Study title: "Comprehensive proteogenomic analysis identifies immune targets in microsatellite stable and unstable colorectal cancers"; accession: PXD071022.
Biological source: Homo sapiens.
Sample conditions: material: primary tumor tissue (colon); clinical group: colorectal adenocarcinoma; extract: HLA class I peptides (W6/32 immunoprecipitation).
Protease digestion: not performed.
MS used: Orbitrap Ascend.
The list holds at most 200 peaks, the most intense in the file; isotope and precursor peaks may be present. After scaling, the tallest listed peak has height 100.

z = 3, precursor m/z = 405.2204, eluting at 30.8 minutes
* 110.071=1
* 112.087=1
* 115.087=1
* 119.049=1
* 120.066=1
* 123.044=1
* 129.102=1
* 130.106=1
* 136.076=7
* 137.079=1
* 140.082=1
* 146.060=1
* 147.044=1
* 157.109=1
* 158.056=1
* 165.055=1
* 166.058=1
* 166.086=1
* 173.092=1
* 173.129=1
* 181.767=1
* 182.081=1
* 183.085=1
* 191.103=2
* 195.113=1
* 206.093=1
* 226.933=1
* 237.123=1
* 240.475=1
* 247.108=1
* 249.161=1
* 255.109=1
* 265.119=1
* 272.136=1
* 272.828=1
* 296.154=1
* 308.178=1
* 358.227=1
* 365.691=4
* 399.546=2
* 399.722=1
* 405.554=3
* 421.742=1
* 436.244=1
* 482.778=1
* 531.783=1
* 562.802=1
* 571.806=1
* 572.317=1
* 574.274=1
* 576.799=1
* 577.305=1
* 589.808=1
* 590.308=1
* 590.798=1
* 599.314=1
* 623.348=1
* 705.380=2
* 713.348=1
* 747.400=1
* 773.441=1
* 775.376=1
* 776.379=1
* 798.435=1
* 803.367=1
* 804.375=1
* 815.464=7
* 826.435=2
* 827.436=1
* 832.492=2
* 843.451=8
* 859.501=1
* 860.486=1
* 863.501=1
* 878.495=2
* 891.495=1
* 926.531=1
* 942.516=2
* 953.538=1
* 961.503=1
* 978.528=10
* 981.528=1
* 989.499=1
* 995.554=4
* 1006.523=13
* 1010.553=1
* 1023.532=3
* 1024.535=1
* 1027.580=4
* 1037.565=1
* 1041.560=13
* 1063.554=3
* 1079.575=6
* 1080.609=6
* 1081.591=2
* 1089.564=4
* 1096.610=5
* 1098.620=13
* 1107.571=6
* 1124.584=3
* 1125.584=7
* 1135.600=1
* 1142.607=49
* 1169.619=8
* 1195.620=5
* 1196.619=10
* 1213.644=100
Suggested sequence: DRYRRIYTA, secure
Mods: none; Precursor error: +2.5 ppm; Matched intensity: 52%; Cleavages seen: 7 of 8; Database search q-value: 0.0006; Species: Homo sapiens; Order not fixed by the main ion series: Y3-R4
Peak identities:
m/z 112.09: imm R-NH3
m/z 136.08: imm Y
m/z 137.08: imm Y isotope
m/z 173.09: y2-H2O
m/z 191.10: y2
m/z 255.11: b2-NH3
m/z 272.14: b2
m/z 296.15: b4²⁺
m/z 365.69: b5-NH3²⁺
m/z 399.55: prec-NH3³⁺
m/z 421.74: b6-H2O²⁺
m/z 562.80: b8²⁺
m/z 574.27: b4-NH3
m/z 623.35: y5
m/z 747.40: b5
m/z 832.49: a6
m/z 843.45: b6-NH3
m/z 860.49: b6
m/z 942.52: y7
m/z 995.55: a7
m/z 1006.52: b7-NH3
m/z 1023.53: b7
m/z 1024.54: b7 isotope
m/z 1080.61: y8-H2O
m/z 1081.59: y8-NH3
m/z 1098.62: y8
m/z 1107.57: b8-NH3
m/z 1124.58: b8
m/z 1213.64: prec